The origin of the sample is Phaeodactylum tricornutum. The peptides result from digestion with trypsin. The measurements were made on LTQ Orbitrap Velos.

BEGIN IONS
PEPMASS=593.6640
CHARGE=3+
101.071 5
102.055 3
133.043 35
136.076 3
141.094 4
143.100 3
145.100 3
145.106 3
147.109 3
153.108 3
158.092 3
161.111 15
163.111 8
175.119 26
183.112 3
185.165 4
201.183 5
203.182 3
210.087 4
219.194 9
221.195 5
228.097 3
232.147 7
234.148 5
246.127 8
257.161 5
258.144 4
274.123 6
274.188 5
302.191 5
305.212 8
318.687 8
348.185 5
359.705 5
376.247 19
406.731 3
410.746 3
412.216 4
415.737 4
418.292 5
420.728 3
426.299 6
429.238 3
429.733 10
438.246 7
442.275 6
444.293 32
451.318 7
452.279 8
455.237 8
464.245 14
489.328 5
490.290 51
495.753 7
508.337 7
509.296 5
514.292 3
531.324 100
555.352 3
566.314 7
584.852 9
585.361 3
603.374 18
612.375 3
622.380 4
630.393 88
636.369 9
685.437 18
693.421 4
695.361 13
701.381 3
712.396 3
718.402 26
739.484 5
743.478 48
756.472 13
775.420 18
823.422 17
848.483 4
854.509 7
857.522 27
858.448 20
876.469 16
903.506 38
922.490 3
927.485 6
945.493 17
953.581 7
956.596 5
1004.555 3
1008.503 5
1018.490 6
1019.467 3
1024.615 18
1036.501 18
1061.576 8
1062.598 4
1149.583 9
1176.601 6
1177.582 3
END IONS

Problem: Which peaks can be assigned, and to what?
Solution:
175.119,y1 +R
274.188,y2 +V
444.293,y4 +GL
531.324,y5 +S
630.393,y6 +V
743.478,y7 +L
903.506,y8 +C[Carbamidomethyl]
1004.555,y9 +T
1061.576,y10 +G
1176.601,y11 +D
376.247,b1 +[iTRAQ8plex]-A
490.290,b2 +N
603.374,b3 +L
718.402,b4 +D
775.420,b5 +G
876.469,b6 +T
1036.501,b7 +C[Carbamidomethyl]
1149.583,b8 +L
158.092,y1-NH3
257.161,y2-NH3
514.292,y5-NH3
612.375,y6-H2O
585.361,b3-H2O
701.381,b4-NH3
1018.490,b7-H2O
1019.467,b7-NH3
1008.503,a7
246.127,internal C[Carbamidomethyl]L-CO
258.144,internal SGL
274.123,internal C[Carbamidomethyl]L
133.043,C(cam) immonium
305.212,intact tag

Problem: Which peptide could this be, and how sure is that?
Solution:
#1 [iTRAQ8plex]-ANLDGTC[Carbamidomethyl]LVSGLVR [0.99]